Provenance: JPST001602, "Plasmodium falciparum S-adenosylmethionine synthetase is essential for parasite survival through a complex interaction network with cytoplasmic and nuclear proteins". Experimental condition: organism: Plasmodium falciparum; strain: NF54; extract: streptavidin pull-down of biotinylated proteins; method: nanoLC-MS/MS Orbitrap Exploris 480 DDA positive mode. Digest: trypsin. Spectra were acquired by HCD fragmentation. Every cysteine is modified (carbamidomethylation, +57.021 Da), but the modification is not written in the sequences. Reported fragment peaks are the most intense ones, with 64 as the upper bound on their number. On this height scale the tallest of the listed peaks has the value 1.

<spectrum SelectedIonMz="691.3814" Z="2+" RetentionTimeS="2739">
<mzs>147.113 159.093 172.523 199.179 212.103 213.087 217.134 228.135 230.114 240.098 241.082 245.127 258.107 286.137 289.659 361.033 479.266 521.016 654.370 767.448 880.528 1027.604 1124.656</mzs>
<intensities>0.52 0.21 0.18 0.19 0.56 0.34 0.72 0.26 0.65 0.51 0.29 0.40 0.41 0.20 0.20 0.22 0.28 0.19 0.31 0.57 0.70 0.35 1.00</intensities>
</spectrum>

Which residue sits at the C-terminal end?
Lysine (K).

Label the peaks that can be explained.
147.113 = y1, 217.134 = PF-CO internal, 228.135 = LN internal, 230.114 = a2, 240.098 = b2-H2O, 241.082 = b2-NH3, 245.127 = PF internal, 258.107 = b2, 654.370 = y5, 767.448 = y6, 880.528 = y7, 1027.604 = y8, 1124.656 = y9

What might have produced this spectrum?
QEPFILNFFVK
Confidence: 0.99

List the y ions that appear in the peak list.
y1, y5, y6, y7, y8 and y9.